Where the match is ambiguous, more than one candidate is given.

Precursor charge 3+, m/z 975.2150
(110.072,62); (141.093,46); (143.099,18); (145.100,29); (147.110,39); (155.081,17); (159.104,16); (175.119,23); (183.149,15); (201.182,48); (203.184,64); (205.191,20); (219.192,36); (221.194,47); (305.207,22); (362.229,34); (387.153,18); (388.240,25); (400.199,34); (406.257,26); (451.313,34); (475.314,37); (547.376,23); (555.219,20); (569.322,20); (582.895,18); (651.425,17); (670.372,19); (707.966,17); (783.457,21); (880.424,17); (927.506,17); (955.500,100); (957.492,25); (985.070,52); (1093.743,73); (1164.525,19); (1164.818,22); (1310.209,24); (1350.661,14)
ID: [iTRAQ8plex]-TYTLGDPNNNDLHAPIK[iTRAQ8plex]K[iTRAQ8plex] [0.99]
Mods: an iTRAQ 8-plex tag on the N-terminus, an iTRAQ 8-plex tag on K17 and an iTRAQ 8-plex tag on K18 | Chemical formula: C109[13C]21H211N34[15N]3O38 | Calculated monoisotopic mass: 2922.6331 Da | Precursor error: -3.4 ppm | Share of listed intensity explained: 42% | Species: Penaeus vannamei | Order not fixed by the main ion series: G5-D6, P7-D11, P15-K17
Matched peaks:
H immonium: 110.072
b1: 406.257
y1: 451.313
y4^2+: 547.376
b2: 569.322
y5^2+: 582.895
y6^2+: 651.425
b3: 670.372
y7^2+: 707.966
b4: 783.457
b13^2+: 880.424
a6: 927.506
b6: 955.500
y12^2+: 985.070
y4: 1093.743

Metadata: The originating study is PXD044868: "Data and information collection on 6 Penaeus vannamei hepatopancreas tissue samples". Species sampled: Penaeus vannamei. Sample details: material: hepatopancreas; treatment: white spot syndrome virus infection; time: 12 h post infection. The proteins had been digested by trypsin. Spectra were acquired on Q Exactive HF.